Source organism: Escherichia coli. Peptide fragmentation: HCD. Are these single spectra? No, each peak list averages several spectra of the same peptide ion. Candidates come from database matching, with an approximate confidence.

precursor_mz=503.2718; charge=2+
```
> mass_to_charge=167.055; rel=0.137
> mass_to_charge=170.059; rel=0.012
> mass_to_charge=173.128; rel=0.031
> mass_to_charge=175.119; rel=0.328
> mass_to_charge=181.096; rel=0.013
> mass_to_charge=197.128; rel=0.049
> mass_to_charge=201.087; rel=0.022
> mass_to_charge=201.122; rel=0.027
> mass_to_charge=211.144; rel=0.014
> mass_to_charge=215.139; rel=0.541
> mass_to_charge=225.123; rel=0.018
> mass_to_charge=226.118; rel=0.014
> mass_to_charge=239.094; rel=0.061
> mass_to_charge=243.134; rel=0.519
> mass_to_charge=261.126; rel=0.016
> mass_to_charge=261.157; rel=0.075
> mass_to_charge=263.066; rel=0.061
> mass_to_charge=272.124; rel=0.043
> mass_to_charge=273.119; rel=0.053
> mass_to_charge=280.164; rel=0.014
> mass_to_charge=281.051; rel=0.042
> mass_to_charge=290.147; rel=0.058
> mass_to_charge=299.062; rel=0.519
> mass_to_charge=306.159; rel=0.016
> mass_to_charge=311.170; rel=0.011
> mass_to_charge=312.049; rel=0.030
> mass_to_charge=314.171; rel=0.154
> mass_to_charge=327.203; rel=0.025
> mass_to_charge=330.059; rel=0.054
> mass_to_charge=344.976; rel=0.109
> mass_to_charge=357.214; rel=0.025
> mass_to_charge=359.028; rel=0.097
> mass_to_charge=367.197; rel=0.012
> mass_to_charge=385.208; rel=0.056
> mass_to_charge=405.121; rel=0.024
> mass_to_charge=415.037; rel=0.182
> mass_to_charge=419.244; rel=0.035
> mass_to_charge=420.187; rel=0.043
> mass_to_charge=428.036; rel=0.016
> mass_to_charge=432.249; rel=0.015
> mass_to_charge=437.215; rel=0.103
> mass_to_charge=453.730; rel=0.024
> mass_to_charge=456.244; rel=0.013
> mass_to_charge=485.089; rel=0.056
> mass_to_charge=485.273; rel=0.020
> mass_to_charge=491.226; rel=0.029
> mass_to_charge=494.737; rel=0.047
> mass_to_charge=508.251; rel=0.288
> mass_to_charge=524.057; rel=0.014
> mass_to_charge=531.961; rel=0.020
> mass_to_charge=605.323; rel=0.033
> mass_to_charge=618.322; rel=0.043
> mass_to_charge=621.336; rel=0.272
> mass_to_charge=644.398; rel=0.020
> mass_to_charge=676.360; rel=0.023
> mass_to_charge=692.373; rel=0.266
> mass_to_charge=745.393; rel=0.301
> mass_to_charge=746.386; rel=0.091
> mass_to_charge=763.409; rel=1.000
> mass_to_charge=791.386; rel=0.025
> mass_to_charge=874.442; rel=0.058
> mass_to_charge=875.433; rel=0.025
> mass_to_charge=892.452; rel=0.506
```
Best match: IEAALAFDR
Posterior probability: 99%
Modifications: none | Chemical formula: C45H72N12O14 | Intensity explained: 71% | Bonds covered: 8 of 8 | Protein: D-tagatose-1,6-bisphosphate aldolase subunit GatZ (gatZ, P0C8J8) | Species: Escherichia coli | Stretches of unproven order: none
Fragment matches:
```
> mass_to_charge=167.055; rel=0.137; ion=unassigned
> mass_to_charge=170.059; rel=0.012; ion=unassigned
> mass_to_charge=173.128; rel=0.031; ion=unassigned
> mass_to_charge=175.119; rel=0.328; ion=y1
> mass_to_charge=181.096; rel=0.013; ion=unassigned
> mass_to_charge=197.128; rel=0.049; ion=unassigned
> mass_to_charge=201.087; rel=0.022; ion=int EA
> mass_to_charge=201.122; rel=0.027; ion=unassigned
> mass_to_charge=211.144; rel=0.014; ion=unassigned
> mass_to_charge=215.139; rel=0.541; ion=a2
> mass_to_charge=225.123; rel=0.018; ion=b2-18
> mass_to_charge=226.118; rel=0.014; ion=unassigned
> mass_to_charge=239.094; rel=0.061; ion=unassigned
> mass_to_charge=243.134; rel=0.519; ion=b2
> mass_to_charge=261.126; rel=0.016; ion=unassigned
> mass_to_charge=261.157; rel=0.075; ion=unassigned
> mass_to_charge=263.066; rel=0.061; ion=unassigned
> mass_to_charge=272.124; rel=0.043; ion=int EAA
> mass_to_charge=273.119; rel=0.053; ion=y2-17
> mass_to_charge=280.164; rel=0.014; ion=unassigned
> mass_to_charge=281.051; rel=0.042; ion=unassigned
> mass_to_charge=290.147; rel=0.058; ion=y2
> mass_to_charge=299.062; rel=0.519; ion=unassigned
> mass_to_charge=306.159; rel=0.016; ion=unassigned
> mass_to_charge=311.170; rel=0.011; ion=y5^2
> mass_to_charge=312.049; rel=0.030; ion=unassigned
> mass_to_charge=314.171; rel=0.154; ion=b3
> mass_to_charge=327.203; rel=0.025; ion=int AALA
> mass_to_charge=330.059; rel=0.054; ion=unassigned
> mass_to_charge=344.976; rel=0.109; ion=unassigned
> mass_to_charge=357.214; rel=0.025; ion=a4
> mass_to_charge=359.028; rel=0.097; ion=unassigned
> mass_to_charge=367.197; rel=0.012; ion=b4-18
> mass_to_charge=385.208; rel=0.056; ion=b4
> mass_to_charge=405.121; rel=0.024; ion=unassigned
> mass_to_charge=415.037; rel=0.182; ion=unassigned
> mass_to_charge=419.244; rel=0.035; ion=unassigned
> mass_to_charge=420.187; rel=0.043; ion=y3-17
> mass_to_charge=428.036; rel=0.016; ion=unassigned
> mass_to_charge=432.249; rel=0.015; ion=unassigned
> mass_to_charge=437.215; rel=0.103; ion=y3
> mass_to_charge=453.730; rel=0.024; ion=unassigned
> mass_to_charge=456.244; rel=0.013; ion=unassigned
> mass_to_charge=485.089; rel=0.056; ion=unassigned
> mass_to_charge=485.273; rel=0.020; ion=unassigned
> mass_to_charge=491.226; rel=0.029; ion=y4-17
> mass_to_charge=494.737; rel=0.047; ion=unassigned
> mass_to_charge=508.251; rel=0.288; ion=y4
> mass_to_charge=524.057; rel=0.014; ion=unassigned
> mass_to_charge=531.961; rel=0.020; ion=unassigned
> mass_to_charge=605.323; rel=0.033; ion=unassigned
> mass_to_charge=618.322; rel=0.043; ion=unassigned
> mass_to_charge=621.336; rel=0.272; ion=y5
> mass_to_charge=644.398; rel=0.020; ion=unassigned
> mass_to_charge=676.360; rel=0.023; ion=unassigned
> mass_to_charge=692.373; rel=0.266; ion=y6
> mass_to_charge=745.393; rel=0.301; ion=y7-18
> mass_to_charge=746.386; rel=0.091; ion=y7-17
> mass_to_charge=763.409; rel=1.000; ion=y7
> mass_to_charge=791.386; rel=0.025; ion=unassigned
> mass_to_charge=874.442; rel=0.058; ion=y8-18
> mass_to_charge=875.433; rel=0.025; ion=y8-17
> mass_to_charge=892.452; rel=0.506; ion=y8
```